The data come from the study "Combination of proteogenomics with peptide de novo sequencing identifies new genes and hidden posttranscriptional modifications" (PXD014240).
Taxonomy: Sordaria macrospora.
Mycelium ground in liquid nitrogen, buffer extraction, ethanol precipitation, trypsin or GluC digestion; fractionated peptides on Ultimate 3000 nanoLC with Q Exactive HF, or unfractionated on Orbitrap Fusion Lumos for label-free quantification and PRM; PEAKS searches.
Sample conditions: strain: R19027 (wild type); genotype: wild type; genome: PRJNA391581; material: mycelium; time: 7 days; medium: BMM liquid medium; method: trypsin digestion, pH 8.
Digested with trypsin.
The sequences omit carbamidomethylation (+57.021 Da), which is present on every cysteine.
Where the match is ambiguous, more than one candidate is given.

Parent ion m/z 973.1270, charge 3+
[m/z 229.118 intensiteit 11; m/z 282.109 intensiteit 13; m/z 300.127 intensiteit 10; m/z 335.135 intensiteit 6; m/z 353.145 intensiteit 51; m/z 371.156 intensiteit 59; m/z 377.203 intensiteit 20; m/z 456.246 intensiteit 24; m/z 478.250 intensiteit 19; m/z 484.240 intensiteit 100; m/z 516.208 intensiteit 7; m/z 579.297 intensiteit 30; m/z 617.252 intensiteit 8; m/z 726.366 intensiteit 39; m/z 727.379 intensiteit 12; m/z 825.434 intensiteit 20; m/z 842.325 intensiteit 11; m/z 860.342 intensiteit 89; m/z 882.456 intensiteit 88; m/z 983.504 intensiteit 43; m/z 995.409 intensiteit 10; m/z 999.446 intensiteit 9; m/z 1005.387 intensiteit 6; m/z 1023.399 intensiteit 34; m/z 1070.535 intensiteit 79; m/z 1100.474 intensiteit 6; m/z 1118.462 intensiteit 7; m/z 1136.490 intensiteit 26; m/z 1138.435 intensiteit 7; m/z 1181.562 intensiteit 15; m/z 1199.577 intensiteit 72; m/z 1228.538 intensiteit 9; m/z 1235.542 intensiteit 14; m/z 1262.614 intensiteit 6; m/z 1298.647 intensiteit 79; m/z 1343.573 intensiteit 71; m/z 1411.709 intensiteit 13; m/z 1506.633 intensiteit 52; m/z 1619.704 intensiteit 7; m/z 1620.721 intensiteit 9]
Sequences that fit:
  DPSAIPW(ox)SETGADYIVESTGVFTTTEK	likely
Observed mass: 2916.359 Da
Ion assignments: 377.203: y3 | 478.250: y4 | 579.297: y5 | 726.366: y6 | 825.434: y7 | 882.456: y8 | 983.504: y9 | 1070.535: y10 | 1199.577: y11 | 1298.647: y12 | 371.156: b4 | 484.240: b5 | 999.446: b9 | 1228.538: b12 | 1343.573: b13 | 1506.633: b14 | 1181.562: y11-H2O | 282.109: b3-H2O | 353.145: b4-H2O | 456.246: a5 | 229.118: int. VE | 516.208: int. PW(ox)SE | 617.252: int. PW(ox)SET